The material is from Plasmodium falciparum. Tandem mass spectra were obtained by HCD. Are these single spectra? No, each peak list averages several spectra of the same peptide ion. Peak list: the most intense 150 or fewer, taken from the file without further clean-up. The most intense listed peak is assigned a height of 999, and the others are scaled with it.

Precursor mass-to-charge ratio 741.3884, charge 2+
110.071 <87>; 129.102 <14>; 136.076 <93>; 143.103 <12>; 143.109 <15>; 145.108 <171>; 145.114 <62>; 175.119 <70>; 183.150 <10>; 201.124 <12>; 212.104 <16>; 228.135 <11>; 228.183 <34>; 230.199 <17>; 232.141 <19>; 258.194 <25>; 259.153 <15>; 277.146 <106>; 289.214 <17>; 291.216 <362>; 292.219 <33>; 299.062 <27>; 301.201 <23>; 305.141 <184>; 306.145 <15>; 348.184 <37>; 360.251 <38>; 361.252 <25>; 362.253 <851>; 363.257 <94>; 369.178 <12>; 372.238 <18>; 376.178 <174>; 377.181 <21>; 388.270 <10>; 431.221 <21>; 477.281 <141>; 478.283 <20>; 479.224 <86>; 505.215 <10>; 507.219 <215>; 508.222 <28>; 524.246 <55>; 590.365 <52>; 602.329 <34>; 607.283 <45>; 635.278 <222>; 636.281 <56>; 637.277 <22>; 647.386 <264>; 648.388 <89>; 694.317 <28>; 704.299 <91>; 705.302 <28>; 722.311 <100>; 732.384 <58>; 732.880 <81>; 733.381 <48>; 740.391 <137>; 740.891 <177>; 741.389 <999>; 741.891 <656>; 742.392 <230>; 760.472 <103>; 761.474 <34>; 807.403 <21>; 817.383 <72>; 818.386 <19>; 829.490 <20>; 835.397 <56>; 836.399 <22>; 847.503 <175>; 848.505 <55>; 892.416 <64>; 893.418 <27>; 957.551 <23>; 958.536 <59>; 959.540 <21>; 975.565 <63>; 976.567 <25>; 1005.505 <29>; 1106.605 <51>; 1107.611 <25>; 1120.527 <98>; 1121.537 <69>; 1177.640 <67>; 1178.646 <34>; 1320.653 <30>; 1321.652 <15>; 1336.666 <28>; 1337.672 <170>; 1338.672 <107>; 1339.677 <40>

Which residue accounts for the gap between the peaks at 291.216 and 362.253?
The spacing of 71.037 matches alanine (A), whose residue mass is 71.037.

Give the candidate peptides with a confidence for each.
(+144.10)-C(+57.02)AMQSLGLDAK(+144.10)
Posterior probability: 99%

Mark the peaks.
y1	291.22
y2	362.25
y3	477.28
y4	590.37
y5	647.39
y6	760.47
y7	847.50
y8	975.57
y9	1106.61
y10	1177.64
b1	305.14
b2	376.18
b3	507.22
b4	635.28
b5	722.31
b6	835.40
b7	892.42
b8	1005.51
b9	1120.53
y7-H2O	829.49
y8-H2O	957.55
y8-NH3	958.54
b5-H2O	704.30
b6-H2O	817.38
a1	277.15
a2	348.18
a3	479.22
a4	607.28
a5	694.32
a6	807.40
precursor-H2O++	732.38
precursor-NH3++	732.88
precursor++	741.39
int. SL	201.12
tag ion	145.11
y1 13C	292.22
b1 13C	306.15
y2 13C	363.26
b2 13C	377.18
y3 13C	478.28
b3 13C	508.22
b4 13C	636.28
b4 13C2	637.28
y5 13C	648.39
b5-H2O 13C	705.30
precursor-NH3++ 13C	733.38
precursor++ 13C	741.89
precursor++ 13C2	742.39
y6 13C	761.47
b6-H2O 13C	818.39
b6 13C	836.40
y7 13C	848.51
b7 13C	893.42
y8-NH3 13C	959.54
y8 13C	976.57
y9 13C	1107.61
b9 13C	1121.54
y10 13C	1178.65

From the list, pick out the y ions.
y1, y2, y3, y4, y5, y6, y7, y8, y9 and y10.

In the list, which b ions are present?
b1, b2, b3, b4, b5, b6, b7, b8 and b9.

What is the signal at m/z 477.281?
The peak at m/z 477.281 is the ion y3, which here means the last 3 residues (DAK), charge 1+.